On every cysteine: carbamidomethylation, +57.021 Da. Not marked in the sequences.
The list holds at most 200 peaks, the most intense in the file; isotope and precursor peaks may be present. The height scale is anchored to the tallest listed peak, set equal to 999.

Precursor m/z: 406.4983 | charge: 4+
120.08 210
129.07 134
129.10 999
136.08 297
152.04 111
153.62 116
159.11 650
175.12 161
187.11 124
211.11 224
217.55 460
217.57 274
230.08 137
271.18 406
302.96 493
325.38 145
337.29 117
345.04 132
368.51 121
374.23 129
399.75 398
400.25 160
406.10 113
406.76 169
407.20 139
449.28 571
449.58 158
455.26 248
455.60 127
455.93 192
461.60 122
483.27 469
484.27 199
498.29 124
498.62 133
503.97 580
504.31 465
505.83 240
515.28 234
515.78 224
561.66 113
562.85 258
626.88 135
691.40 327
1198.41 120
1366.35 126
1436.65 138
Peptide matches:
1. LKEQNLVKELRPR, probability 99%
Formula: C71H127N23O20 | Monoisotopic mass: 1621.9628 Da | Error: +0.8 ppm | Explained intensity: 34% | Cleavages seen: 9 of 12 | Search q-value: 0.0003 | Protein match: Protein HIRA (HIRA, P54198) | Position in protein: 593-605 | Species: Homo sapiens | Order not fixed by the main ion series: K8-E9, L10-P12
Ions assigned: y12^3 = 503.97, y7^2 = 449.28, y12^3 M+1 = 504.31, y4^2 = 271.18, y6^2 = 399.75, y11^2 = 691.40, y9^2 = 562.85, internal-QNLV = 455.26, y8^2 = 505.83, y1 = 175.12, y6^2 M+1 = 400.25, y10^2 = 626.88

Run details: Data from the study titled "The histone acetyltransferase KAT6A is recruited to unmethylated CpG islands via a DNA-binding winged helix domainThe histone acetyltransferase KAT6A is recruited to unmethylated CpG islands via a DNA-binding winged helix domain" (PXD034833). Source organism: Homo sapiens. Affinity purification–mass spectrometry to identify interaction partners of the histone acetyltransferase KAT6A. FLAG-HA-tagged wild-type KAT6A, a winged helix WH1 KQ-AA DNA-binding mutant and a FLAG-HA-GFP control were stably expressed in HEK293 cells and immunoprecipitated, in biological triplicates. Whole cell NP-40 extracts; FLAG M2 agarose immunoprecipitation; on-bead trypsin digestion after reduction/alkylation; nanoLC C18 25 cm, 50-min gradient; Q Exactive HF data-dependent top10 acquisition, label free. Conditions of this sample: strain: HEK293; material: cells; extract: FLAG immunoprecipitation. The sample was digested using trypsin. Fragmentation: HCD; instrument: Q Exactive HF.